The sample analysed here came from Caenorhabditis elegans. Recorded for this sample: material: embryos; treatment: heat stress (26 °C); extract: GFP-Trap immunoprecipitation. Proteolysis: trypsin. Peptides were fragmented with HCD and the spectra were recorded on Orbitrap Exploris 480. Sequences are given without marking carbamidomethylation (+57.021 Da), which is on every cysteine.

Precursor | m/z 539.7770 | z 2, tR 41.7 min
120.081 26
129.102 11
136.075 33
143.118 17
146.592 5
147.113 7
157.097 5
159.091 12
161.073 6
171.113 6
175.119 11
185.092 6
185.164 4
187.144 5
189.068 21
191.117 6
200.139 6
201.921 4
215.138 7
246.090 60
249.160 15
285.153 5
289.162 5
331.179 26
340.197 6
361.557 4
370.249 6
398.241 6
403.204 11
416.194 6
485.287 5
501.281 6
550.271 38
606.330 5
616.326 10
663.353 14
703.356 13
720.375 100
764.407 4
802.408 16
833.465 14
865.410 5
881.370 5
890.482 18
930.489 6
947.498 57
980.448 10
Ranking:
* MGGLGLFNRN (prob. 99%)
Elemental formula: C46H75N15O13S; Monoisotopic mass: 1077.5389 Da; Mass error: +0.5 ppm; Share of listed intensity explained: 63%; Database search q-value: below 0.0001
Peaks accounted for: 720.38 [y6]; 246.09 [b3]; 947.50 [y9]; 550.27 [y4]; 120.08 [Imm-F]; 189.07 [b2]; 890.48 [y8]; 143.12 [int(GL-CO)]; 663.35 [y5]; 833.47 [y7]; 703.36 [y6-NH3]; 403.20 [y3]; 416.19 [b5]; 171.11 [int(GL)]; 930.49 [y9-NH3]; 161.07 [a2]; 289.16 [y2]; 285.15 [int(GGLG)]